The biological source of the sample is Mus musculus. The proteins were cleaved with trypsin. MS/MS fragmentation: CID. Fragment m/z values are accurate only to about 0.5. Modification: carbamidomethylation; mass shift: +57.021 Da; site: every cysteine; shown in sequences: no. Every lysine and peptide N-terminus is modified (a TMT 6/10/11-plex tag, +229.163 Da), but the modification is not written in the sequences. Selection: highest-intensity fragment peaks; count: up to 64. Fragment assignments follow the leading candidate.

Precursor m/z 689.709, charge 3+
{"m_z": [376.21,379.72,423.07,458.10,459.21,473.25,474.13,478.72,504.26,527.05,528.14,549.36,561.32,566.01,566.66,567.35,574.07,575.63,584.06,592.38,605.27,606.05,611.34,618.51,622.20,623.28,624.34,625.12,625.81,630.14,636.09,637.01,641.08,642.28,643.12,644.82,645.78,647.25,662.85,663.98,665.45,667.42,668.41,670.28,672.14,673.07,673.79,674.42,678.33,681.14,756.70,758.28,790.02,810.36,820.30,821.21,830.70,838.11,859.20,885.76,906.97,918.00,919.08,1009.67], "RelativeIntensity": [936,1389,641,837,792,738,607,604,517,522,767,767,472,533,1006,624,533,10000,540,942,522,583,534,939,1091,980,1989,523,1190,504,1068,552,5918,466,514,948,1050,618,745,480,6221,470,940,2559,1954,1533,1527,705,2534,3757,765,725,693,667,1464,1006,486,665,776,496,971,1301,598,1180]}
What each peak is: b2 at 458.10 | y10^2+ at 575.63 | y5 at 622.20 | b4-98 at 624.34 | b10^2+ or y12^2+ at 673.79 | b13^2+ or b6-98 at 820.30
Best candidate: EVPS(+79.97)PVPPPHVPPRPR
Chance of being right: 0.99
Modifications: phosphorylation on S4 | Chemical formula: C89[13C]4H149N25[15N]O25P | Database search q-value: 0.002 | Protein match: Sorbin and SH3 domain-containing protein 2 (Sorbs2, Q3UTJ2) | Taxon: Mus musculus